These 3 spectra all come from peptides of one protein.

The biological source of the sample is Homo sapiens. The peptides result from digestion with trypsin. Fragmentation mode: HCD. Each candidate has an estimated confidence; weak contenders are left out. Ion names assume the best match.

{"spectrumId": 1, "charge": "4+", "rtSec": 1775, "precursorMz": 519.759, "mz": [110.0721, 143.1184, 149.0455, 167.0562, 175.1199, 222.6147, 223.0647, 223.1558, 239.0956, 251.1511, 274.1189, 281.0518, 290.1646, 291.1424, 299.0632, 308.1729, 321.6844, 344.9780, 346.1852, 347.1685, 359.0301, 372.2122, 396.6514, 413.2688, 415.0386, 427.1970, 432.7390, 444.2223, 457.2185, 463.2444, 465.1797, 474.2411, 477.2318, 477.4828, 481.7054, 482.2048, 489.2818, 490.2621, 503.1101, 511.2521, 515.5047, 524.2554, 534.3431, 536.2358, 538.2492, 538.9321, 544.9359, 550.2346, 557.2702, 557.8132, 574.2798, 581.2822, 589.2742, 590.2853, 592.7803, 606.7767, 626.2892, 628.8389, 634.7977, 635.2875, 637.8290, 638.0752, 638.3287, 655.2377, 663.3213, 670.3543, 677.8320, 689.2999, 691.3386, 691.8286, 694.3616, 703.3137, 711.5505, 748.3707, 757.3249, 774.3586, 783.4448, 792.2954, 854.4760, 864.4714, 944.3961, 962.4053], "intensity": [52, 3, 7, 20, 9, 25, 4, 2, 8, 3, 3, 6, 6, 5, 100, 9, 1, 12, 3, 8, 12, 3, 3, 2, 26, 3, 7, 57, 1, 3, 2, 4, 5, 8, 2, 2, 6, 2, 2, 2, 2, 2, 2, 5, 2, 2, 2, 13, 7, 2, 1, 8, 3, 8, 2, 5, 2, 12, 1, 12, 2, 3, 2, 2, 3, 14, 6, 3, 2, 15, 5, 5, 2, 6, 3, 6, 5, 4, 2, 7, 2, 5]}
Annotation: 175.1199 -> y1 +R, 347.1685 -> y3 +GD, 444.2223 -> y4 +P, 222.6147 -> y4^2, 581.2822 -> y5 +H, 291.1424 -> y5^2, 694.3616 -> y6 +L, 864.4714 -> y8 +GL, 432.7390 -> y8^2, 489.2818 -> y9^2 +I, 557.8132 -> y10^2 +H, 372.2122 -> y10^3, 463.2444 -> y13^3 +GSQ(+0.98), 590.2853 -> y16^3 +HED, 477.2318 -> y17^4 +H, 308.1729 -> b3 +GLH, 574.2798 -> b5 +HE, 689.2999 -> b6 +D, 962.4053 -> b9 +GSQ(+0.98), 481.7054 -> b9^2, 550.2346 -> b10^2 +H, 606.7767 -> b11^2 +I, 635.2875 -> b12^2 +G, 691.8286 -> b13^2 +L, 748.3707 -> b14^2 +L, 544.9359 -> b15^3 +H, 427.1970 -> y4-17, 290.1646 -> b3-18, 944.3961 -> b9-18, 143.1184 -> a2, 515.5047 -> precursor-17^4, 223.1558 -> LH-28 internal, 251.1511 -> LH internal, 110.0721 -> imm. H, 477.4828 -> y17^4 isotope, 482.2048 -> b9^2 isotope
Putative IDs:
  GLHHEDGSQ(+0.98)HIGLLHPGDR (0.99)

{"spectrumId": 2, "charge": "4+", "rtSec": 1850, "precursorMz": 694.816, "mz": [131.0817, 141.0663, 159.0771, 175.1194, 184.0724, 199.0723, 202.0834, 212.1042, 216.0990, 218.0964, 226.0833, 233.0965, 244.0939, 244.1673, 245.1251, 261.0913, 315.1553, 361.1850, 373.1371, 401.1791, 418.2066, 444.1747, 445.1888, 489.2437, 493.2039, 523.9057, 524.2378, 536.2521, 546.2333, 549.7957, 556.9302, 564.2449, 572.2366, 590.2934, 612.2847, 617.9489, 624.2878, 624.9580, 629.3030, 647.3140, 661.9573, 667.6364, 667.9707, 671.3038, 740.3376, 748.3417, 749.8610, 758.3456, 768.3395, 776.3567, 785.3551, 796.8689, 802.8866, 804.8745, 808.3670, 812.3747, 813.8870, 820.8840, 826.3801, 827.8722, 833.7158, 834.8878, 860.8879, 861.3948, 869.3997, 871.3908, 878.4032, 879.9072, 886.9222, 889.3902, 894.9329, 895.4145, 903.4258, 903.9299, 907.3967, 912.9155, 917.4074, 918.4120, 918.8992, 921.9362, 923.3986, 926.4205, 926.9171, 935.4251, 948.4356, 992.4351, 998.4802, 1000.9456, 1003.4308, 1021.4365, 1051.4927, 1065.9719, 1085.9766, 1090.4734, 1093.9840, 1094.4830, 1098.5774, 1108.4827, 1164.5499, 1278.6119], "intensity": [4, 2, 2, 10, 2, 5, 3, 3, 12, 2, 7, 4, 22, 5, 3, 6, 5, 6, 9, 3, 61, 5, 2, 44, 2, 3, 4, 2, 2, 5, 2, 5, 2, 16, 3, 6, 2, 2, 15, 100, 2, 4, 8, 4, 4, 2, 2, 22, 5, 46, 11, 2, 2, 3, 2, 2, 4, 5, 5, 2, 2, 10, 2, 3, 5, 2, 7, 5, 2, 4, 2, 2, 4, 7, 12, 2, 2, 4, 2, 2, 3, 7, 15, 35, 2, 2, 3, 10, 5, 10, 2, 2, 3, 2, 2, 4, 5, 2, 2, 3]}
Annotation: 175.1194 -> y1 +R, 361.1850 -> y3 +GE, 418.2066 -> y4 +G, 489.2437 -> y5 +A, 245.1251 -> y5^2, 590.2934 -> y6 +T, 647.3140 -> y7 +G, 776.3567 -> y8 +E, 907.3967 -> y9 +M, 1021.4365 -> y10 +N, 1108.4827 -> y11 +S, 244.0939 -> b2 +NE, 373.1371 -> b3 +E, 444.1747 -> b4 +A, 572.2366 -> b5 +Q, 671.3038 -> b6 +V, 808.3670 -> b7 +H, 923.3986 -> b8 +D, 1051.4927 -> b9 +K, 1278.6119 -> b11 +LN, 785.3551 -> b14^2 +SGM(+15.99), 523.9057 -> b14^3, 834.8878 -> b15^2 +V, 556.9302 -> b15^3, 878.4032 -> b16^2 +S, 935.4251 -> b17^2 +N, 1000.9456 -> b18^2 +M, 667.6364 -> b18^3, 1093.9840 -> b20^2 +EG, 401.1791 -> y4-17, 629.3030 -> y7-18, 315.1553 -> y7-18^2, 758.3456 -> y8-18, 889.3902 -> y9-18, 1003.4308 -> y10-18, 1090.4734 -> y11-18, 546.2333 -> y11-17^2, 1094.4830 -> y21-17^2, 226.0833 -> b2-18, 826.3801 -> b15-17^2, 869.3997 -> b16-18^2, 926.4205 -> b17-18^2, 926.9171 -> b17-17^2, 992.4351 -> b18-17^2, 216.0990 -> a2, 131.0817 -> GT-28 internal, 141.0663 -> GT-18 internal, 159.0771 -> GT internal, 184.0724 -> NS-18 internal, 202.0834 -> NS internal, 233.0965 -> ME-28 internal, 261.0913 -> ME internal, 524.2378 -> b14^3 isotope, 667.9707 -> b18^3 isotope
Putative IDs:
  NEEAQVHDKLNSGM(+15.99)VSNMEGTAGGER (0.99)

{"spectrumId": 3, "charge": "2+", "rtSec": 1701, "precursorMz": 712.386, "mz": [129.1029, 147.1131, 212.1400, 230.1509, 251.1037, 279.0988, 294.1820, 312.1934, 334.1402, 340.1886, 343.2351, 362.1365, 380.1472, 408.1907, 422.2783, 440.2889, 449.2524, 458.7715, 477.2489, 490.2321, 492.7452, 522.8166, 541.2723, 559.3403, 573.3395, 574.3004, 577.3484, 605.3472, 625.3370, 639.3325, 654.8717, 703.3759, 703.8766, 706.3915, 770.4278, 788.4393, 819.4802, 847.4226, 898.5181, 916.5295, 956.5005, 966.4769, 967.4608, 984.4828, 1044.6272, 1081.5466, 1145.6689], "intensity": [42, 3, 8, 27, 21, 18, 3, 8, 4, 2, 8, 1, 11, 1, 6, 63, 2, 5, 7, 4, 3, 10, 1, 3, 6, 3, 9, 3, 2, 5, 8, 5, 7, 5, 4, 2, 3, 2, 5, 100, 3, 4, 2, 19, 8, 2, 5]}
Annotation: 147.1131 -> y1 +K, 343.2351 -> y3 +PV, 440.2889 -> y4 +P, 577.3484 -> y5 +H, 706.3915 -> y6 +E, 819.4802 -> y7 +L, 916.5295 -> y8 +P, 458.7715 -> y8^2, 1044.6272 -> y9 +K, 522.8166 -> y9^2, 1145.6689 -> y10 +T, 573.3395 -> y10^2, 654.8717 -> y11^2 +Y, 279.0988 -> b2 +DY, 380.1472 -> b3 +T, 847.4226 -> b7, 984.4828 -> b8 +H, 492.7452 -> b8^2, 541.2723 -> b9^2 +P, 639.3325 -> b11^2 +PV, 129.1029 -> y1-18, 422.2783 -> y4-18, 898.5181 -> y8-18, 362.1365 -> b3-18, 490.2321 -> b4-18, 966.4769 -> b8-18, 967.4608 -> b8-17, 251.1037 -> a2, 703.3759 -> precursor-18^2, 703.8766 -> precursor-17^2, 212.1400 -> TK-18 internal, 230.1509 -> TK internal, 294.1820 -> PPV internal, 340.1886 -> PLE internal, 477.2489 -> PLEH internal, 574.3004 -> PLEHP internal
Putative IDs:
  DYTKPLEHPPVK (0.99)

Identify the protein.
tRNA-splicing endonuclease subunit Sen2 (TSEN2, Q8NCE0).

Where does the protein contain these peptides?
DYTKPLEHPPVK (131-142), NEEAQVHDKLNSGMVSNMEGTAGGER (144-169), GLHHEDGSQHIGLLHPGDR (233-251).

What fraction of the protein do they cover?
Coverage 12% (57/465 residues).